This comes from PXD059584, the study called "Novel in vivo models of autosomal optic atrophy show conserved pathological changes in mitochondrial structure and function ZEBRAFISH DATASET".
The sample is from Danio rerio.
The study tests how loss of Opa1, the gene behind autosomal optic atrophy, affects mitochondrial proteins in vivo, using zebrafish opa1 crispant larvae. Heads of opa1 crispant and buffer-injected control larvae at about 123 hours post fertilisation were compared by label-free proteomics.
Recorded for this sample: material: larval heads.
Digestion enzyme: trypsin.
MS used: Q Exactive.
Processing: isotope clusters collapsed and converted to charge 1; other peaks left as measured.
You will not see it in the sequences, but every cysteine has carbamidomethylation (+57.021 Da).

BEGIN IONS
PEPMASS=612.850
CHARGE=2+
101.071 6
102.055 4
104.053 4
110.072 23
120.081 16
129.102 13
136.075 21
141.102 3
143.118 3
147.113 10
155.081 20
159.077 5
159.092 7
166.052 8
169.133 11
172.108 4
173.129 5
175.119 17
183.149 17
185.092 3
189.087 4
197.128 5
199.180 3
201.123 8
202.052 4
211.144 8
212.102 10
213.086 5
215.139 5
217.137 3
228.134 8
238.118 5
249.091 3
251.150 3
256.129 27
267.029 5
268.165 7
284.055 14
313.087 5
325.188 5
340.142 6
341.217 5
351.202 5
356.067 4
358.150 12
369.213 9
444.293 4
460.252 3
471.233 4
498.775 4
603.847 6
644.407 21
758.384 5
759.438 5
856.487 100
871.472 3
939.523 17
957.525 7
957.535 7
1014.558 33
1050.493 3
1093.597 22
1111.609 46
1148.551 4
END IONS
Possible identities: {"LPGTPDSIAVVR": "99%"}
Modified residues: none; Share of listed intensity explained: 61%; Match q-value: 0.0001; Species: Danio rerio; Observed mass: 1223.685 Da; Stretches of unproven order: S7-I8, A9-V11
Peak labels: 155.081: int(PG) | 159.077: int(GT) | 173.129: int(SI-CO) | 175.119: y1+ | 183.149: a2+ | 185.092: int(PD-CO) | 201.123: int(SI) | 211.144: b2+ | 213.086: int(PD) | 238.118: int(PGT-H2O) | 256.129: int(PGT) | 268.165: b3+ | 341.217: a4+ | 351.202: b4-H2O+ | 369.213: b4+ | 444.293: y4+ | 498.775: y10-H2O++ | 603.847: precursor-H2O++ | 644.407: y6+ | 759.438: y7+ | 856.487: y8+ | 939.523: y9-H2O+ | 957.535: y9+ | 1014.558: y10+ | 1093.597: y11-H2O+ | 1111.609: y11+